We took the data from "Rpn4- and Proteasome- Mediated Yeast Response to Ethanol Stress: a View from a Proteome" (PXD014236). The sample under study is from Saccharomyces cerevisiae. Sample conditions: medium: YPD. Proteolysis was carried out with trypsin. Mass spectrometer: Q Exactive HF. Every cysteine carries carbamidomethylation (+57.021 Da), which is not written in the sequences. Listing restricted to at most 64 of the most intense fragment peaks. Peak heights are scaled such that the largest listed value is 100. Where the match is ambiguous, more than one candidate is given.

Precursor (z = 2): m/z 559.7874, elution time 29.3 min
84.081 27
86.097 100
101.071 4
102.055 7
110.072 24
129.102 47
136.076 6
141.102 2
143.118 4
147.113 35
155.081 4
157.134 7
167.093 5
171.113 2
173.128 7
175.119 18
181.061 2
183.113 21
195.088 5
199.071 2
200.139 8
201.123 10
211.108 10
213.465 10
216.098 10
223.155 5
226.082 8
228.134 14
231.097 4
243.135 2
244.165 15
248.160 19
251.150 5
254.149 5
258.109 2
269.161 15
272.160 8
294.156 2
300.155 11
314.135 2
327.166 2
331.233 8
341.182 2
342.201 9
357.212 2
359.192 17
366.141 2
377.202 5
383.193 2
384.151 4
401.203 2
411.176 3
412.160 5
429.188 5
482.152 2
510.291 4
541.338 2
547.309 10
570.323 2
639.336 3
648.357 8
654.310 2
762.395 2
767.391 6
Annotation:
- immonium K-NH3, 84.081
- immonium L/I, 86.097
- immonium E, 102.055
- y1-H2O, 129.102
- y1, 147.113
- a2, 200.139
- b2-NH3, 211.108
- b2, 228.134
- y2, 248.160
- int(TGI-H2O), 254.149
- int(TGI), 272.160
- int(GIE), 300.155
- y3-H2O, 359.192
- y3, 377.202
- int(TGIE), 401.203
- y5, 547.309
- y6, 648.357
- y7, 762.395
Candidate: LNENTGIETK
ID confidence: 99%
Runners-up: n/a
Mods: none
Molecular formula: C46H79N13O19
Mass error: -1.1 ppm
Explained intensity: 56%
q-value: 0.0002
From protein: Endosomal protein P24B (EMP24, P32803)
Cleavage: one end was not made by the enzyme